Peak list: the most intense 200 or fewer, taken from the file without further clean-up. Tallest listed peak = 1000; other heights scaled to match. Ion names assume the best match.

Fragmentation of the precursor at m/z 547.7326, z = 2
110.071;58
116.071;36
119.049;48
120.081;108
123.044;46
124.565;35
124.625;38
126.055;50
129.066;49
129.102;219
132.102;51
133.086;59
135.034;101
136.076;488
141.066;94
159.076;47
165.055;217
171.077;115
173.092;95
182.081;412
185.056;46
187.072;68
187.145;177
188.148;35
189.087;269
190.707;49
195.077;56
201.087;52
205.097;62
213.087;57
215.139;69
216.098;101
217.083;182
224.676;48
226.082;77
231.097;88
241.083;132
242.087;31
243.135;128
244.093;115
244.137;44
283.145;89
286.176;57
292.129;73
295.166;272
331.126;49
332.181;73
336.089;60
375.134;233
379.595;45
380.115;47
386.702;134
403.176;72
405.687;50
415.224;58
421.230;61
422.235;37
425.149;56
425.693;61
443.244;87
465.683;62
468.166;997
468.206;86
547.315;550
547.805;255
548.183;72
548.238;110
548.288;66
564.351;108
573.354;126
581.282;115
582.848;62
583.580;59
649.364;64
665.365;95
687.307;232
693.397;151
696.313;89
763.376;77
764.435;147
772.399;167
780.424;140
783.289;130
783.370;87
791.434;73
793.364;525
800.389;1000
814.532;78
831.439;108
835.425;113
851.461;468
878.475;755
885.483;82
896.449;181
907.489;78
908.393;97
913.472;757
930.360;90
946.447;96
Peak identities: 205.097 -> y1 +W, 581.282 -> y4 +GRY, 696.313 -> y5 +D, 793.364 -> y6 +P, 908.393 -> y7 +D, 187.072 -> b2 +GE, 159.076 -> a2, 136.076 -> Imm-Y
Possible sequences:
1. GEDPDGRYW | fairly confident
Modifications: none | Calculated monoisotopic mass: 1093.4465 Da | Explained intensity: 10% | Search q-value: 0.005 | Organism: Homo sapiens | Precursor neutral mass: 1093.451 Da | Stretches of unproven order: G1-E2, G6-Y8
Probable second peptide in the scan: SENAERILY, 2+, precursor 547.78. Ions: 182.081 -> y1, 217.083 -> b2, 295.166 -> y2, 331.126 -> b3, 564.351 -> y4, 687.307 -> b6, 693.397 -> y5, 764.435 -> y6, 800.389 -> b7, 878.475 -> y7, 913.472 -> b8

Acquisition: Species: Homo sapiens. Sample details: material: primary tumor tissue (colon); clinical group: colorectal signet ring cell carcinoma; extract: HLA class I peptides (W6/32 immunoprecipitation). The analysis was done without digesting the sample with a protease. The instrument was Orbitrap Ascend.